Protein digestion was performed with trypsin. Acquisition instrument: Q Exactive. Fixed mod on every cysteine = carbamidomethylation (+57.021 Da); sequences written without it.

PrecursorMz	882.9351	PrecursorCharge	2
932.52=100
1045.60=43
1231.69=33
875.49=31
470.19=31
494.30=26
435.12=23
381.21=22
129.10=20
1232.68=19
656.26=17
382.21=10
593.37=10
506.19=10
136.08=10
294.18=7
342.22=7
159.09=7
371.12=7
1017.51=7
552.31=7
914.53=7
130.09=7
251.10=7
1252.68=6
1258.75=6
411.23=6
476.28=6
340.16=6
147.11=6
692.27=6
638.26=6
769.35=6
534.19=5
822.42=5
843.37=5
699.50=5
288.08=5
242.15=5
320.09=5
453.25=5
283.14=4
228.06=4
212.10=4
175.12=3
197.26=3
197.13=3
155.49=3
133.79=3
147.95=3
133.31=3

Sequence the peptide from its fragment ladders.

A precursor at m/z 882.9351 with charge 2+ means a neutral mass of 1763.856 Da.

The y series is read from the C-terminus and starts from water plus a proton (19.018):
y1 147.11: +128.09 = K
y2 294.18: +147.07 = F
y3 381.21: +87.03 = S
y4 494.30: +113.09 = L/I
y5 593.37: +99.07 = V
y? 875.49: +282.12 = an open gap
y? 932.52: +57.03 = G
y? 1045.60: +113.08 = L/I
y? 1231.69: +186.09 = W
Taking the last y ion from MH+ leaves 533.17 = an open gap

Beginning at a proton (1.007), read the b ions from the N-terminus:
b? 320.09: +319.08 = an open gap
b? 435.12: +115.03 = D
b? 534.19: +99.07 = V

Reading, N- to C-terminus: <319.08>DVWLG<282.12>VLSFK (unresolved stretches are given as masses). L = Leu or Ile.

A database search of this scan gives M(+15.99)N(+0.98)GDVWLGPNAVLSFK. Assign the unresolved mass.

319.08 Da is M(+15.99)N(+0.98)G, whose residues add up to 319.084.
282.12 Da is PNA, whose residues add up to 282.133.
Calculated mass 1763.855 Da; observed 1763.856 Da.

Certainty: 98%
Assigned peaks: 147.11 y_1, 294.18 y_2, 381.21 y_3, 494.30 y_4, 593.37 y_5, 875.49 y_8, 932.52 y_9, 1045.60 y_10, 1231.69 y_11, 320.09 b_3, 435.12 b_4, 534.19 b_5, 129.10 y_1-H2O, 130.09 y_1-NH3, 476.28 y_4-H2O, 371.12 b_4-CH4SO, 470.19 b_5-CH4SO, 656.26 b_6-CH4SO, 769.35 b_7-CH4SO, 506.19 a_5, 212.10 internal PN, 283.14 internal PNA, 288.08 internal N(+0.98)GD, 340.16 internal GPNA, 382.21 internal LGPN, 159.09 W immonium